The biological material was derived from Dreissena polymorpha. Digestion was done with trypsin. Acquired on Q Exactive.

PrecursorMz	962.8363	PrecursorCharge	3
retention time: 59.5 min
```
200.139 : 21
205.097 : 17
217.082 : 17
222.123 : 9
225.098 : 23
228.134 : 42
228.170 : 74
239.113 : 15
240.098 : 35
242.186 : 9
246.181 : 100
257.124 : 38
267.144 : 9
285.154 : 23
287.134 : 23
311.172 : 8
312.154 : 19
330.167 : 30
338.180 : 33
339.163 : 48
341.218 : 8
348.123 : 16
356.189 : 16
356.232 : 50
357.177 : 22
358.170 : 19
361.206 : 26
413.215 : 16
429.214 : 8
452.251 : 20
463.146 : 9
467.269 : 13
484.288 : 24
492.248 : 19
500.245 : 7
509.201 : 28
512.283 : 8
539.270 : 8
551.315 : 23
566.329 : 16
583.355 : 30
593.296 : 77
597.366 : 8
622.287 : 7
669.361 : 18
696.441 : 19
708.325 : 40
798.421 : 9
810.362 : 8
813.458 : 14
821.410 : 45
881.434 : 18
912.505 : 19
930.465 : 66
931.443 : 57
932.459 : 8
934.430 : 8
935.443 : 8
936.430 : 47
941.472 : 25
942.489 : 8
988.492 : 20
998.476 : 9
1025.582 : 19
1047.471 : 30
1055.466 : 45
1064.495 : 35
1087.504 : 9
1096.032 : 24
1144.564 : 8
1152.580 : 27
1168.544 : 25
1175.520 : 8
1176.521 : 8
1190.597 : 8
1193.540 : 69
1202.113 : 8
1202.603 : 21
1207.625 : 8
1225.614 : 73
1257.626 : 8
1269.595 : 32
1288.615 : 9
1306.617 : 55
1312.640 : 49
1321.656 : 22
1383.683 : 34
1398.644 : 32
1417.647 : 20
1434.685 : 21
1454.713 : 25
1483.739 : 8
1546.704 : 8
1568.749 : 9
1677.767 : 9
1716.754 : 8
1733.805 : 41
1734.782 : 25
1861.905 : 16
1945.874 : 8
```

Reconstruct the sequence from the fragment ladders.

A neutral mass of 2885.487 Da follows from the precursor at m/z 962.8363 with charge 3+.

In the y series, reading runs from the C-terminus and begins at water plus a proton (19.018):
y2 246.181: +227.163 = a mass that would fit K + V
y3 361.206: +115.025 = D
y4 492.248: +131.042 = M
y5 593.296: +101.048 = T
y6 708.325: +115.029 = D
y7 821.410: +113.085 = L/I
y8 936.430: +115.020 = D
y9 1064.495: +128.065 = Q
y10 1193.540: +129.045 = E
y11 1306.617: +113.077 = L/I
y12 1434.685: +128.068 = Q
y ion 1733.805: +299.120 = an unassigned stretch
y ion 1861.905: +128.100 = K
From the end of the y ladder to the whole peptide (MH+): 1024.59 = an unassigned stretch

The b-ion series, read from the N-terminus, with a start of 1.007 (one proton):
b2 228.170: +227.163 = a mass that would fit K + V
b3 356.232: +128.062 = Q
b4 484.288: +128.056 = Q
b5 583.355: +99.067 = V
b6 696.441: +113.086 = L/I
b8 912.505: +216.064 = a mass that would fit D + T, or E + S

b 912.505 plus y 1861.905 differs from the neutral mass plus two protons by 113.09 = L/I

These singly charged ions give only part of the sequence: (227.163 Da)QQVL(216.064 Da)LK(299.120 Da)QLEQDLDTMD(227.163 Da). L = Leu or Ile.

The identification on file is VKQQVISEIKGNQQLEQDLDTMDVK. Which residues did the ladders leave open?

227.163 Da is VK, whose residues add up to 227.163.
216.064 Da is SE, whose residues add up to 216.075.
299.120 Da is GNQ, whose residues add up to 299.123.
227.163 Da is VK, whose residues add up to 227.163.
The peptide's calculated mass is 2885.480 Da.

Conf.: 0.99
Annotated peaks:
246.181	y2+
593.296	y5+
228.170	b2+
1193.540	y10+
931.443	y16++
1306.617	y11+
356.232	b3+
1312.640	b23-NH3++
936.430	y8+
821.410	y7+
228.134	internal QV
1733.805	y15+
708.325	y6+
257.124	internal QQ
1064.495	y9+
1047.471	y9-NH3+
330.167	internal ISE
583.355	b5+
1152.580	y20++
361.206	y3+
484.288	b4+
1096.032	y19++
1321.656	y23-NH3++
357.177	internal QDL
1434.685	y12+
200.139	internal QV-CO
1417.647	y12-NH3+
696.441	b6+
312.154	internal ISE-H2O
492.248	y4+
912.505	b8+
217.082	internal SE
566.329	b5-NH3+
1861.905	y16+
348.123	internal DTM
467.269	b4-NH3+
242.186	internal IK
463.146	internal DTMD
1288.615	y11-H2O+
1087.504	y19-NH3++
1202.113	y21++
341.218	internal QVI
1257.626	y22-NH3++
1176.521	y10-NH3+
1716.754	y15-NH3+
1175.520	y10-H2O+